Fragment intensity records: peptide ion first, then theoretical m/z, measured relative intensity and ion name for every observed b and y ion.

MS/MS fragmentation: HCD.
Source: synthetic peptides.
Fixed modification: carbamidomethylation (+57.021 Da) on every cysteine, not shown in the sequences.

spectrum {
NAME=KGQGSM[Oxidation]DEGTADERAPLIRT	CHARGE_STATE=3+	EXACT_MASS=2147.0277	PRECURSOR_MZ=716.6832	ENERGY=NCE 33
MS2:
120.0655(15) y1
186.1055(4) b4++
186.1237(54) b2
276.1666(19) y2
300.1974(16) y5++
314.1823(57) b3
335.7159(3) y6++
360.6527(2) b7++
371.2037(14) b4
389.2507(12) y3
413.7665(96) y7++
458.2358(16) b5
478.2878(1000) y8++
502.3347(8) y4
504.2086(5) b10++
535.8013(20) y9++
571.3198(32) y10++
599.3875(86) y5
605.2712(6) b6
621.8437(17) y11++
650.3544(156) y12++
670.4246(67) y6
714.8757(242) y13++
720.2981(29) b7
739.8124(7) b14++
772.3892(87) y14++
775.3310(9) b15++
845.9069(17) y15++
849.3407(12) b8
880.3994(22) b17++
889.4229(18) y16++
917.9336(69) y17++
936.9415(9) b18++
955.5684(25) y8
981.9629(11) y18++
1007.4099(5) b10
1010.4736(82) y19++
1193.4739(28) b12
}

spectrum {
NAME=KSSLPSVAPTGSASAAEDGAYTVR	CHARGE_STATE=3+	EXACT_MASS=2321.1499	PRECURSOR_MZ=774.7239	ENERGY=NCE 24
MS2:
175.1190(138) y1
216.1343(21) b2
274.1874(108) y2
375.2350(275) y3
385.7240(21) b8++
416.2504(319) b4
434.2504(16) b9++
491.2354(54) y9++
513.2849(49) b11++
526.7540(51) y10++
538.2984(324) y4
556.8010(137) b12++
570.2700(68) y11++
592.3195(117) b13++
605.7886(17) y12++
609.3355(128) y5
635.8355(200) b14++
666.3569(565) y6
671.3541(164) b15++
699.4036(380) b7
706.8726(198) b16++
770.4407(661) b8
776.8655(269) y16++
781.3839(799) y7
812.3841(115) y17++
828.9074(63) b18++
857.4182(60) b19++
892.9367(62) b20++
910.4265(887) y8
953.9607(50) y20++
968.5411(79) b10
974.4683(46) b21++
981.4636(1000) y9
1025.5626(87) b11
1052.5007(316) y10
1112.5946(95) b12
1139.5327(396) y11
1183.6317(159) b13
1210.5698(46) y12
1270.6637(51) b14
1341.7009(80) b15
1412.7380(20) b16
1455.6710(19) y15
}

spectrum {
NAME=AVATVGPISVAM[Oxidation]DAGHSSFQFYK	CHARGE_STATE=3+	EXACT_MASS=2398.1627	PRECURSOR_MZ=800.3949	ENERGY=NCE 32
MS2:
147.1128(361) y1
171.1128(1000) b2
242.1499(510) b3
310.1761(271) y2
343.1976(449) b4
457.2445(272) y3
522.2509(82) y8++
585.3031(88) y4
752.8299(196) y13++
802.3641(178) y14++
819.4036(120) y6
845.8801(564) y15++
902.4222(96) y16++
906.4356(353) y7
950.9485(444) y17++
979.4593(986) y18++
1028.9935(181) y19++
1043.4945(164) y8
1079.5173(151) y20++
1100.5160(295) y9
1113.5973(81) b12
1115.0359(126) y21++
1171.5531(293) y10
1228.6241(89) b13
1286.5801(239) y11
1433.6155(157) y12
1504.6526(261) y13
1690.7529(91) y15
}

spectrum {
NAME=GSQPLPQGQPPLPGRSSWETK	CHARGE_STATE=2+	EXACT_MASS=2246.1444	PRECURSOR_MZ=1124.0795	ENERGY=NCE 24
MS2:
248.1605(91) y2
273.1194(50) b3
370.1721(104) b4
377.2031(45) y3
483.2562(182) b5
563.2824(60) y4
708.3675(77) b7
737.3464(35) y6
882.9550(1000) y16++
893.4476(593) y7
988.0234(997) y18++
1000.5029(274) b19++
1047.5217(512) y9
1051.0267(170) b20++
1052.0527(143) y19++
1095.5687(59) y20++
1200.6372(244) b12
1257.6586(50) y11
1354.7114(899) y12
1482.7699(47) y13
1539.7914(81) y14
1667.8500(40) y15
1764.9027(307) y16
}

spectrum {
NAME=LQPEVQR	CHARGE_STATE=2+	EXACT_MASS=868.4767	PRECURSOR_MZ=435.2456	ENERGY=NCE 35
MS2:
175.1190(78) y1
242.1499(126) b2
303.1775(32) y2
314.6743(149) y5++
402.2459(146) y3
531.2885(100) y4
628.3413(1000) y5
756.3999(4) y6
}

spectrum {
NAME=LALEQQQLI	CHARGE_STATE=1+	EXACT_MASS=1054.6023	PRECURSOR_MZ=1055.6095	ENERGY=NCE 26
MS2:
427.2551(153) b4
555.3137(182) b5
629.3617(129) y5
683.3723(523) b6
811.4308(1000) b7
924.5149(888) b8
}

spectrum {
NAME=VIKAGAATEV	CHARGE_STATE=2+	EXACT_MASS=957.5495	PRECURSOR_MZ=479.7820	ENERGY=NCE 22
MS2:
118.0863(558) y1
213.1598(902) b2
247.1288(264) y2
306.1974(15) b7++
341.2547(60) b3
348.1765(164) y3
356.7213(126) b8++
373.7058(2) y8++
412.2918(41) b4
419.2137(46) y4
421.2425(833) b9++
430.2478(51) y9++
469.3133(34) b5
490.2508(16) y5
540.3504(70) b6
547.2722(23) y6
611.3875(137) b7
618.3093(111) y7
712.4352(279) b8
746.4043(1000) y8
841.4778(433) b9
859.4883(121) y9
}

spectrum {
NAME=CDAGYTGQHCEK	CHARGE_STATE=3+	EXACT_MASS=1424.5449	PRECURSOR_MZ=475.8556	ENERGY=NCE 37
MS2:
147.1128(1000) y1
276.1554(553) y2
430.1900(514) y7++
436.1860(376) y3
540.2324(253) y9++
573.2449(487) y4
575.7509(210) y10++
758.3250(507) y6
859.3727(475) y7
}